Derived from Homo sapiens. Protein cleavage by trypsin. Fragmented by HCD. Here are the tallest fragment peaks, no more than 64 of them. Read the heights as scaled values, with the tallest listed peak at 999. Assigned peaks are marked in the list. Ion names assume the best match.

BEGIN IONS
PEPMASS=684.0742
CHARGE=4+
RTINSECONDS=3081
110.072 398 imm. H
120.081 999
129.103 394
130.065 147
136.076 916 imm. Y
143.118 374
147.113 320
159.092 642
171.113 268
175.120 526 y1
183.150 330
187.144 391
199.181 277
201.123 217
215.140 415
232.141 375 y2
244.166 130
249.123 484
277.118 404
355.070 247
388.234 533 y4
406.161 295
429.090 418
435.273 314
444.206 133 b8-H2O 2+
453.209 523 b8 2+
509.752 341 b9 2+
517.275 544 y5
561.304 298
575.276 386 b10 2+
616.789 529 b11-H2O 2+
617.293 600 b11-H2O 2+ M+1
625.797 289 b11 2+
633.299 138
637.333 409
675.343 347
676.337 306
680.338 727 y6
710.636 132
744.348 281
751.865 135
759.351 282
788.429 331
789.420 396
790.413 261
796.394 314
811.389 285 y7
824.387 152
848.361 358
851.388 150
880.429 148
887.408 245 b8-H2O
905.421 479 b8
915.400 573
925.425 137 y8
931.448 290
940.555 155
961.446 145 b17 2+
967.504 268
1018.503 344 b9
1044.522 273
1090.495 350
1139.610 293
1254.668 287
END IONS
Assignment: HAHLTDTEIMTLVDETNMYEGVGR at M+1
Posterior probability: 0.90
Bonds covered: 11 of 23
Source protein: Prefoldin subunit 1 (PFDN1, O60925)
Precursor neutral mass: 2732.268 Da (M+1 peak)